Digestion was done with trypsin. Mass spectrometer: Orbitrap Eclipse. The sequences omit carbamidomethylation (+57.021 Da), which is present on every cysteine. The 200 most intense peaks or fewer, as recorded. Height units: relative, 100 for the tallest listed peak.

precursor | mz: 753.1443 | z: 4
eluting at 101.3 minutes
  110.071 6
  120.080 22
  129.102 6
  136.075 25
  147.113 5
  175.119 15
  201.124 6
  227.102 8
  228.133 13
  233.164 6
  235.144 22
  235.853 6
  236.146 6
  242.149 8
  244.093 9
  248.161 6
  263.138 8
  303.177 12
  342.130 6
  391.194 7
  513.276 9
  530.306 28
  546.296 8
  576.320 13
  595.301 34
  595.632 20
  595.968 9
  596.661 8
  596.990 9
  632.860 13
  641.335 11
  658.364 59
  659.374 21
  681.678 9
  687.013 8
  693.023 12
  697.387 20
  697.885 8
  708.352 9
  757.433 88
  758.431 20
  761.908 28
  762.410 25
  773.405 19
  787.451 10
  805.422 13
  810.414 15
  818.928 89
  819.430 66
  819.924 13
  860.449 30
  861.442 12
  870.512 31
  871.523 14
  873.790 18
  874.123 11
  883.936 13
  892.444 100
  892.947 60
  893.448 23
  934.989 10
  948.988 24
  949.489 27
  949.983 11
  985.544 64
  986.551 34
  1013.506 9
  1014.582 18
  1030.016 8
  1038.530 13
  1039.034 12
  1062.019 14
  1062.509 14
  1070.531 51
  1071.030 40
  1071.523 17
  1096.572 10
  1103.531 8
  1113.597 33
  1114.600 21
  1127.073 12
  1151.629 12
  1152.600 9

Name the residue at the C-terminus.
Arginine [R].

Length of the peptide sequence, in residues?
It contains 24 residues.

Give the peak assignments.
mz,ion
175.119,y1
303.177,y2
530.306,y4
658.364,y5
757.433,y6
870.512,y7
985.544,y8
1113.597,y9
546.296,b4
787.451,b6
1014.582,b8
1151.629,b9
576.320,b9^2
632.860,b10^2
697.387,b11^2
761.908,b12^2
818.928,b13^2
892.444,b14^2
595.301,b14^3
948.988,b15^2
1070.531,b17^2
1127.073,b18^2
513.276,y4-NH3
641.335,y5-NH3
1096.572,y9-NH3
1103.531,y18-NH3^2
810.414,b13-NH3^2
883.936,b14-NH3^2
1062.019,b17-NH3^2
228.133,internal-NL
242.149,internal-LQ
244.093,internal-EN
110.071,immonium H
120.080,immonium F
595.632,b14^3 13C
595.968,b14^3 13C2
659.374,y5 13C
697.885,b11^2 13C
758.431,y6 13C
762.410,b12^2 13C
819.430,b13^2 13C
819.924,b13^2 13C2
892.947,b14^2 13C
893.448,b14^2 13C2
949.489,b15^2 13C
949.983,b15^2 13C2
986.551,y8 13C
1071.030,b17^2 13C
1071.523,b17^2 13C2
1114.600,y9 13C

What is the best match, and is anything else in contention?
LREFLQNLHLEENM(+15.99)LQDIVQNIQR
Confidence: 0.99

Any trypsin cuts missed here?
1, after R2.

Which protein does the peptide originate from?
Microtubule-binding protein (TGME49_249990, A0A125YQ73), residues 329 to 352.

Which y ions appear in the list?
y1, y2, y4, y5, y6, y7, y8 and y9.